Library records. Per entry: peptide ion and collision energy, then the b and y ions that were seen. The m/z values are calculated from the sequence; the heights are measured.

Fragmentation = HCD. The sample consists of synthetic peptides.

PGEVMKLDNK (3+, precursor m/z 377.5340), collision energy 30
• 147.113 → 46 = y1
• 155.081 → 35 = b2
• 245.137 → 7 = y4++
• 261.156 → 100 = y2
• 284.124 → 90 = b3
• 309.184 → 3 = y5++
• 374.705 → 6 = y6++
• 376.183 → 34 = y3
• 378.210 → 10 = b7++
• 383.193 → 90 = b4
• 424.239 → 15 = y7++
• 435.723 → 19 = b8++
• 488.760 → 2 = y8++
• 489.267 → 70 = y4
• 514.233 → 19 = b5
• 517.271 → 36 = y9++
• 617.362 → 41 = y5
• 642.328 → 6 = b6
• 748.402 → 37 = y6
• 847.471 → 16 = y7

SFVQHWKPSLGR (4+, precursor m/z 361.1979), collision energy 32
• 175.119 → 15 = y1
• 232.140 → 12 = y2
• 235.108 → 6 = b2
• 265.158 → 16 = y5++
• 327.519 → 6 = y8+++
• 329.206 → 3 = y6++
• 345.224 → 15 = y3
• 403.228 → 1 = y10+++
• 422.245 → 2 = y7++
• 432.257 → 33 = y4
• 490.775 → 16 = y8++
• 529.309 → 100 = y5
• 604.338 → 2 = y10++
• 657.404 → 26 = y6
• 843.484 → 26 = y7
• 980.542 → 1 = y8

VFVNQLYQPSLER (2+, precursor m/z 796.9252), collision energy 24
• 175.119 → 5 = y1
• 247.144 → 43 = b2
• 304.162 → 5 = y2
• 346.213 → 12 = b3
• 417.246 → 3 = y3
• 460.255 → 7 = b4
• 504.278 → 3 = y4
• 567.301 → 3 = y9++
• 588.314 → 13 = b5
• 601.330 → 100 = y5
• 624.323 → 7 = y10++
• 673.857 → 8 = y11++
• 701.398 → 16 = b6
• 729.389 → 42 = y6
• 747.391 → 4 = y12++
• 864.461 → 7 = b7
• 892.452 → 77 = y7
• 992.520 → 10 = b8
• 1005.536 → 37 = y8
• 1133.595 → 14 = y9
• 1247.638 → 25 = y10
• 1346.706 → 10 = y11

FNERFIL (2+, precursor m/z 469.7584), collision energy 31
• 132.102 → 41 = y1
• 245.186 → 8 = y2
• 262.119 → 11 = b2
• 274.135 → 8 = b4++
• 339.203 → 3 = y5++
• 347.669 → 3 = b5++
• 547.262 → 48 = b4
• 677.398 → 54 = y5
• 694.331 → 63 = b5
• 791.441 → 100 = y6
• 807.415 → 26 = b6

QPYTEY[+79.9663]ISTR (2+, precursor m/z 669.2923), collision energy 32
• 175.119 → 19 = y1
• 226.119 → 2 = b2
• 276.167 → 13 = y2
• 363.199 → 46 = y3
• 389.182 → 6 = b3
• 424.681 → 1 = y6++
• 475.205 → 19 = y7++
• 476.283 → 41 = y4
• 556.737 → 3 = y8++
• 605.263 → 9 = y9++
• 719.312 → 100 = y5
• 848.355 → 85 = y6
• 949.403 → 92 = y7
• 1112.466 → 81 = y8
• 1163.466 → 4 = b9
• 1209.519 → 4 = y9